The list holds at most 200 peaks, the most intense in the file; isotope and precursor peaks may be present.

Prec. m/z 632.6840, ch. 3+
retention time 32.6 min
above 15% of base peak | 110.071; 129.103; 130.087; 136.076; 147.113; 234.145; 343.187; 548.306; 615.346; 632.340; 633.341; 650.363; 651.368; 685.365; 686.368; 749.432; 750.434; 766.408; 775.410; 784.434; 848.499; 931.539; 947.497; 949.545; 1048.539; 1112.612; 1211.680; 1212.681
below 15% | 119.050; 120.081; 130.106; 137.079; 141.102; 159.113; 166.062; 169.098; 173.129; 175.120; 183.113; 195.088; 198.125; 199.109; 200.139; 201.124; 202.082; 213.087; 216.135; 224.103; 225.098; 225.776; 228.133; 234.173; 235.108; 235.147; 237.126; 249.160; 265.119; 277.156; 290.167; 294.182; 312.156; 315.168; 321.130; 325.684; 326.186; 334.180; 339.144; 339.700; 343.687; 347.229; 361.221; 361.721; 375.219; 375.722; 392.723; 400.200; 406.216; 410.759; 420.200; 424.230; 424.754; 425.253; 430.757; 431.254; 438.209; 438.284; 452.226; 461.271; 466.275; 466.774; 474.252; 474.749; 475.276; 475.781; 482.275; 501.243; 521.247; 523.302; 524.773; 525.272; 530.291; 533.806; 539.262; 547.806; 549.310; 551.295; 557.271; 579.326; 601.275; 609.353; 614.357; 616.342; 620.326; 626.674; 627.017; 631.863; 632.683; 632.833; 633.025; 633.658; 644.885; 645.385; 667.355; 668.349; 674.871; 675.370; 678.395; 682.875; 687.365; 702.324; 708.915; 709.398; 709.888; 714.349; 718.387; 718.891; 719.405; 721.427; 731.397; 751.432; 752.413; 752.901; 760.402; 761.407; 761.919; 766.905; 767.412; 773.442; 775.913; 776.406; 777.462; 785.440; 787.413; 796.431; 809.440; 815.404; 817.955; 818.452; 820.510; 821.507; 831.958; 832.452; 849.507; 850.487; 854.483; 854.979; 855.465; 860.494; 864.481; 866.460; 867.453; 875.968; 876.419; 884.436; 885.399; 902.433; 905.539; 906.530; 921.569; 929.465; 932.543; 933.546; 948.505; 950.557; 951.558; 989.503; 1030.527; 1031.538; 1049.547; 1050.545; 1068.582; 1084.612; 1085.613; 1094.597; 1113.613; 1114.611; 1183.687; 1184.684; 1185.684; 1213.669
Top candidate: APIRPDVVTYVHSNISK
Confidence: 99%
Mods: none
Calculated monoisotopic mass: 1895.0265 Da
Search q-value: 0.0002
Observed mass: 1895.030 Da
Order not fixed by the main ion series: A1-P2, I3-R4, P5-D6
Fragment ions:
mz,ion
136.076,immonium Y
749.432,b7
650.363,b6
685.365,y6
110.071,immonium H
129.103,y1-H2O
548.306,y5
147.113,y1
949.545,b9
848.499,b8
234.145,y2
931.539,b9-H2O
1211.680,b11
784.434,y7
130.087,y1-NH3
343.187,y6++
1112.612,b10
750.434,b7 isotope
1048.539,y9
686.368,y6 isotope
775.410,b14++
947.497,y8
651.368,b6 isotope
1212.681,b11 isotope
1183.687,a11
466.275,b9-H2O++
1113.613,b10 isotope
452.226,internal-HSNI
849.507,b8 isotope
325.684,b6++
1084.612,a10
632.683,prec+++
475.276,b9++
932.543,b9-H2O isotope
461.271,y4
339.144,internal-HSN
216.135,y2-H2O
237.126,internal-TY-CO
202.082,internal-SN
948.505,y8 isotope
820.510,a8
375.219,b7++
1184.684,a11 isotope
1049.547,y9 isotope
141.102,a2
438.284,b4
667.355,y6-H2O
225.098,internal-HS
718.387,b13++
785.440,y7 isotope
549.310,y5 isotope
674.871,b12++
392.723,y7++
424.754,b8++
678.395,internal-PIRPDV
343.687,y6++ isotope
474.252,y8++
466.774,b9-H2O++ isotope
235.147,y2 isotope
524.773,y9++
775.913,b14++ isotope
137.079,immonium Y isotope
265.119,internal-TY
718.891,b13++ isotope
475.781,b9++ isotope
832.452,b15++ isotope
751.432,b7 2nd isotope
375.722,b7++ isotope
326.186,b6++ isotope
315.168,internal-SNI
1085.613,a10 isotope
675.370,b12++ isotope
347.229,y3
1050.545,y9 2nd isotope
169.098,b2
864.481,y15++
312.156,internal-PDV
213.087,internal-PD
866.460,b16-H2O++
831.958,b15++
438.209,internal-VHSN
201.124,internal-VT
1030.527,y9-H2O
525.272,y9++ isotope
687.365,y6 2nd isotope
1094.597,b10-H2O
400.200,internal-YVH
821.507,a8 isotope
547.806,b10-H2O++
855.465,y15-H2O++
530.291,y5-H2O
173.129,internal-VT-CO
425.253,b8++ isotope
200.139,internal-NI-CO
626.674,prec-H2O+++
482.275,internal-IRPD
501.243,internal-TYVH
933.546,b9-H2O 2nd isotope
579.326,internal-PIRPD
228.133,internal-NI
1114.611,b10 2nd isotope
183.113,internal-VT-H2O
130.106,y1-H2O isotope
321.130,internal-HSN-H2O
1185.684,a11 2nd isotope
334.180,y6-H2O++
1031.538,y9-H2O isotope

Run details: The proteins were cleaved with trypsin. Fragmented by HCD.